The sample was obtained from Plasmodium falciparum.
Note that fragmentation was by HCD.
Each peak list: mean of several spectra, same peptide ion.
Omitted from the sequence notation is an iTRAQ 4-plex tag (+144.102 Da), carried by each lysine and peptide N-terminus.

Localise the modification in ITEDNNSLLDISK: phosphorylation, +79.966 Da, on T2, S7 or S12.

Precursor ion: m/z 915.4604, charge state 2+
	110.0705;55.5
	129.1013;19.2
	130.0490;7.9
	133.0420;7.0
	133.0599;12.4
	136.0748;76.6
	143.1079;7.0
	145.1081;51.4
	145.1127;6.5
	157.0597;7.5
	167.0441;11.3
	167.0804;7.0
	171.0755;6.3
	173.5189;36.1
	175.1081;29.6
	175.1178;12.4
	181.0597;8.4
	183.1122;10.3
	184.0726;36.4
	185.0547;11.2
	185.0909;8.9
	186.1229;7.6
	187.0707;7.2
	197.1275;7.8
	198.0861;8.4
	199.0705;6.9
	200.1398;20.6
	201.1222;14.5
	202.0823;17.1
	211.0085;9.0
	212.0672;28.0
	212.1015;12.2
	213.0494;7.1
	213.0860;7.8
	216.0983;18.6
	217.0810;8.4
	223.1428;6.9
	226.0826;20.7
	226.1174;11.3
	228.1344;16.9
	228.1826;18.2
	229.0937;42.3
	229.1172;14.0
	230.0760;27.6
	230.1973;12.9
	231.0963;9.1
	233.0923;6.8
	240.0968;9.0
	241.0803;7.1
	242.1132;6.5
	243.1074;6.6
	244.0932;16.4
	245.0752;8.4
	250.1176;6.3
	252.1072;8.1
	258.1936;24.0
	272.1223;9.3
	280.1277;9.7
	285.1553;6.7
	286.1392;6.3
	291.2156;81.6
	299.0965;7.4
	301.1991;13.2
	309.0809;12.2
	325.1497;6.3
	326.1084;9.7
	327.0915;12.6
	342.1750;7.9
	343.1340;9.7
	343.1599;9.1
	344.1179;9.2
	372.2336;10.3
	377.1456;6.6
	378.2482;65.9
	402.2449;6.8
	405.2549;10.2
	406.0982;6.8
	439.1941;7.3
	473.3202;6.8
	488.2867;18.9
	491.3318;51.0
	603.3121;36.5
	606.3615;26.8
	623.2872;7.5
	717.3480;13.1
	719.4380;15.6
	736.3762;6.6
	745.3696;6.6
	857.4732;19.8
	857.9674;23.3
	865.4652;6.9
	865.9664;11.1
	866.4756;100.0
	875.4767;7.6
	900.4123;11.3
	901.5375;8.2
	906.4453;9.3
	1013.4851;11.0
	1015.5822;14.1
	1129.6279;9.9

With the modification at S7, the peptide reads ITEDNNS(ph)LLDISK. Judged by b3+ at 488.2867, b4+ at 603.3121 and b5+ at 717.3480, the fit is to S7 and not to T2. Fits S7, not S12: y2+ at 378.2482, y3+ at 491.3318 and y4+ at 606.3615.

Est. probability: 99%
Annotated peaks: 145.11 [cleaved tag] | 230.20 [a1+] | 258.19 [b1+] | 291.22 [y1+] | 344.12 [int. DNN] | 378.25 [y2+] | 473.32 [y3-H2O+] | 488.29 [b3+] | 491.33 [y3+] | 603.31 [b4+] | 606.36 [y4+] | 717.35 [b5+] | 719.44 [y5+] | 866.48 [p-H3PO4++] | 900.41 [b7-H3PO4+] | 1015.58 [y8-H3PO4+] | 1129.63 [y9-H3PO4+]